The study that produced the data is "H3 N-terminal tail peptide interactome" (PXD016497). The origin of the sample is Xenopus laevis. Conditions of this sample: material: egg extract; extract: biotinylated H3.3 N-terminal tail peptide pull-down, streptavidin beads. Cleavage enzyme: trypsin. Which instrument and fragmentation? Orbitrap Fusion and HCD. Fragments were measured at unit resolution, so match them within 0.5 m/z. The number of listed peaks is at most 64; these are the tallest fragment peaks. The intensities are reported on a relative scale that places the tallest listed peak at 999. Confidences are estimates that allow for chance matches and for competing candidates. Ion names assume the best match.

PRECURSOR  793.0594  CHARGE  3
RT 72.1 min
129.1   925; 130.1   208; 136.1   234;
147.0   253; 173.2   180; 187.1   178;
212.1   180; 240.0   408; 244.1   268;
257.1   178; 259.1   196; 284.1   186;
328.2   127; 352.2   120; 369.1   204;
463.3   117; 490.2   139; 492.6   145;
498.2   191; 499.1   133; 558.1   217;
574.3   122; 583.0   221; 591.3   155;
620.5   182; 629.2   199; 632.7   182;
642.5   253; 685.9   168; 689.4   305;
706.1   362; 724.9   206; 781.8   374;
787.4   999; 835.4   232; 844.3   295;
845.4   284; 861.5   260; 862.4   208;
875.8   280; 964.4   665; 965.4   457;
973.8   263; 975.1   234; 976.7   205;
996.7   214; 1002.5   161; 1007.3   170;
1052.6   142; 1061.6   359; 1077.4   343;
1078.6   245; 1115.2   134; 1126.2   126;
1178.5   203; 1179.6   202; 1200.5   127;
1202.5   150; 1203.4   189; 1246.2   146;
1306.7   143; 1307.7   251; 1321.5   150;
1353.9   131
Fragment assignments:
147.0 y(1)+
490.2 y(4)+
706.1 y(6)+
835.4 y(7)+
964.4 y(8)+
1077.4 y(9)+
1178.5 y(10)+
1306.7 y(11)+
875.8 y(15)++
996.7 y(17)++
257.1 b(2)+
129.1 y(1)-H2O+
240.0 b(2)-NH3+
369.1 b(3)-NH3+
591.3 b(10)-H2O++
965.4 y(8)+ isotope
1078.6 y(9)+ isotope
Possible identities:
* QQEELDSLKQTIEESEETLK (confidence 99%)
Modifications: none
Molecular formula: C99H165N25O42
Calculated mass: 2376.1544 Da
Backbone bonds with an ion: 11 of 19
Measured neutral mass: 2376.156 Da